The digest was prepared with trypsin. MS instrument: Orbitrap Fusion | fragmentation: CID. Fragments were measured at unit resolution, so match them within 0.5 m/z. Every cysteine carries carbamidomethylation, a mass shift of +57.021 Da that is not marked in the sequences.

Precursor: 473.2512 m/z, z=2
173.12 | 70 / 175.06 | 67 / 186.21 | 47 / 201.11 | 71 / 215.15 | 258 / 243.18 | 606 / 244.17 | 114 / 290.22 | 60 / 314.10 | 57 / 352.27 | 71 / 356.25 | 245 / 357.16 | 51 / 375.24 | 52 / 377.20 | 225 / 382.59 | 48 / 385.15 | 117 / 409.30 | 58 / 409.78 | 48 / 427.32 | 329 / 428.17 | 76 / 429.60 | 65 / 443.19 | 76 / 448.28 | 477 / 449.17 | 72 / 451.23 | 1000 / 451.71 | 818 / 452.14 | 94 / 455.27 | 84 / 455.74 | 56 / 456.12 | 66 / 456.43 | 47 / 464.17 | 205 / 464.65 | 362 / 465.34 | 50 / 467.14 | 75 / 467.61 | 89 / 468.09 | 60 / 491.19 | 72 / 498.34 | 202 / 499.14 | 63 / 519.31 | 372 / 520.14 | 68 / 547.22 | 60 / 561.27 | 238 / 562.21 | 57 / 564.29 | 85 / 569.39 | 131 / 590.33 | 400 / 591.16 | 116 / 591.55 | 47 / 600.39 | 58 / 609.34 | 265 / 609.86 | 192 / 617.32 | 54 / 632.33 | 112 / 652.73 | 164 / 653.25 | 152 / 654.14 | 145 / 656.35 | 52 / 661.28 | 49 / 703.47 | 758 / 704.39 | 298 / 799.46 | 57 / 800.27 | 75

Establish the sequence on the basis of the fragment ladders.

The neutral mass of the precursor (m/z 473.2512, 2+) is 944.488 Da.

y fragments, read from the C-terminus, starting with one water and one proton (19.018):
y1 175.06: +156.04 = R
y2 290.22: +115.16 = D
y3 377.20: +86.98 = S
y4 448.28: +71.08 = A
y5 519.31: +71.03 = A
y6 590.33: +71.02 = A
y7 703.47: +113.14 = L/I
How far from the last y ion to MH+? 242.03 = a gap that may be E + L/I, or K/Q + N (this step gives no order)

b series, N-terminal residue first, counted from a proton (1.007):
b2 243.18: +242.17 = a gap that may be E + L/I, or K/Q + N (this step gives no order)
b3 356.25: +113.07 = L/I
b4 427.32: +71.07 = A
b5 498.34: +71.02 = A
b6 569.39: +71.05 = A
b7 656.35: +86.96 = S
From the final b ion to the full peptide (MH+, water subtracted): 271.13 = a gap that may be D + R (this step gives no order)

From these steps alone: <242.17>LAAASDR. I and L are not distinguished.

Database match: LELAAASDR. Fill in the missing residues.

LE weighs 242.127, for the gap of 242.17.
The peptide's calculated mass is 944.493 Da.

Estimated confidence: almost certain
Fragment annotation: 175.06 = y1; 290.22 = y2; 377.20 = y3; 448.28 = y4; 519.31 = y5; 590.33 = y6; 703.47 = y7; 352.27 = y7^2+; 243.18 = b2; 356.25 = b3; 427.32 = b4; 498.34 = b5; 569.39 = b6; 656.35 = b7; 409.30 = b4-18; 215.15 = a2; 464.65 = precursor-18^2+; 357.16 = b3 isotope; 428.17 = b4 isotope; 449.17 = y4 isotope; 520.14 = y5 isotope; 591.16 = y6 isotope; 704.39 = y7 isotope